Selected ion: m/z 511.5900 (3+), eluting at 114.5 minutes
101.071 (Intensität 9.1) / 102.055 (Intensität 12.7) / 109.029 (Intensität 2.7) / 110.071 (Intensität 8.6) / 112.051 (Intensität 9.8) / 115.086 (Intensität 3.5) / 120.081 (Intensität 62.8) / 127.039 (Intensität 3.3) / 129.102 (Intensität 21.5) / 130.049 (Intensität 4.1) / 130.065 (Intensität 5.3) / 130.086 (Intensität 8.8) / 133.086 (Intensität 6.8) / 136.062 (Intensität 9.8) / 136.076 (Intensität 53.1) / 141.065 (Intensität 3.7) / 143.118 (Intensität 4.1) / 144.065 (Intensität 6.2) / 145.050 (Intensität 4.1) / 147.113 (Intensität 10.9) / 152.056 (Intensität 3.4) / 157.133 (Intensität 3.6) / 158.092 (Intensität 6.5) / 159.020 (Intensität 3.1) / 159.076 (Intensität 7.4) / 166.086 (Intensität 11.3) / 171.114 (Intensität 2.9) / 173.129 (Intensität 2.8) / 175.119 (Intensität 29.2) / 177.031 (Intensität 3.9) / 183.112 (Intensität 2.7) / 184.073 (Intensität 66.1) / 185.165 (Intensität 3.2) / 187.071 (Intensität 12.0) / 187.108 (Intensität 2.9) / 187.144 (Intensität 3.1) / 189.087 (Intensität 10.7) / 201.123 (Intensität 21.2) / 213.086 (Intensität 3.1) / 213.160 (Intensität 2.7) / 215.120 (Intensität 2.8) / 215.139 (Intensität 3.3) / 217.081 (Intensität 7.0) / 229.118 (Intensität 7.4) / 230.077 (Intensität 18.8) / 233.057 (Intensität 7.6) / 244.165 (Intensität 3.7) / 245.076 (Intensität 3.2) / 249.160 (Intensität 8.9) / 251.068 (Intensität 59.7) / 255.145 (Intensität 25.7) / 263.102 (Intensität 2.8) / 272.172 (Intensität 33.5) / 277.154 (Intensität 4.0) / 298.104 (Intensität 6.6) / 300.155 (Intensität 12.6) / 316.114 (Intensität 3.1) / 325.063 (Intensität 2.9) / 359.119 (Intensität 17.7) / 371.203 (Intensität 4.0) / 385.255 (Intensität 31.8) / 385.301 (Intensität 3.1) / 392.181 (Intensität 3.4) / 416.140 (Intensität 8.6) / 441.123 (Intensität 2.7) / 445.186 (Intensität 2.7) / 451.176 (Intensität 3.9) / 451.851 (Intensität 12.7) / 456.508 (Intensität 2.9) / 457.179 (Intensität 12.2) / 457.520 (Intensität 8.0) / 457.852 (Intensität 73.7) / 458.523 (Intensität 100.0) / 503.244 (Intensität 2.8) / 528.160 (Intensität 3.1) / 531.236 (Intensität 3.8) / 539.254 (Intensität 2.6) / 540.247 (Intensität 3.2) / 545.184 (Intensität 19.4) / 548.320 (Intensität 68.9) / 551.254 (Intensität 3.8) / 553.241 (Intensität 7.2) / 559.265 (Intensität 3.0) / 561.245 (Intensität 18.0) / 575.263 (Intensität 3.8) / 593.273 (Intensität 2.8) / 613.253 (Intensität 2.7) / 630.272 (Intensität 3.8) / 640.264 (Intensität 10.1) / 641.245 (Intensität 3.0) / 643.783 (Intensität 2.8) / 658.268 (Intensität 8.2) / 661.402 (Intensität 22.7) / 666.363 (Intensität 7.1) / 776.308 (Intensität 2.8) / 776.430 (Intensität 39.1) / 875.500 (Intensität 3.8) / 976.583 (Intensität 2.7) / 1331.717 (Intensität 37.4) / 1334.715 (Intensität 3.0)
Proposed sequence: NDEGEIVDLYIPR
Assignment confidence: confident, 99%
Precursor mass error: -2.4 ppm
Matched intensity: 36%
Bond coverage: 11 of 12
Precursor neutral mass: 1531.748 Da
Stretches of unproven order: N1-D2
Peak labels:
548.32 → y4
136.08 → Imm-Y
776.43 → y6
272.17 → y2
385.26 → y3
175.12 → y1
255.15 → y2-NH3
661.40 → y5
545.18 → b5
230.08 → b2
359.12 → b3
102.06 → Imm-E
300.16 → int GEI
640.26 → b6-H2O
416.14 → b4
658.27 → b6
298.10 → int EGE-H2O
158.09 → y1-NH3
630.27 → a6
875.50 → y7
392.18 → int DLY
316.11 → int EGE
528.16 → b5-NH3
641.25 → b6-NH3

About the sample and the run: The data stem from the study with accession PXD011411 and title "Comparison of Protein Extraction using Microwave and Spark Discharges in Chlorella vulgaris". The sample comes from Chlorella vulgaris. Experimental condition: material: whole cells; treatment: spark discharge; extract: pellet; time: directly processed. Peptides were produced with trypsin as the protease. Tandem mass spectra were obtained on Q Exactive by means of HCD fragmentation.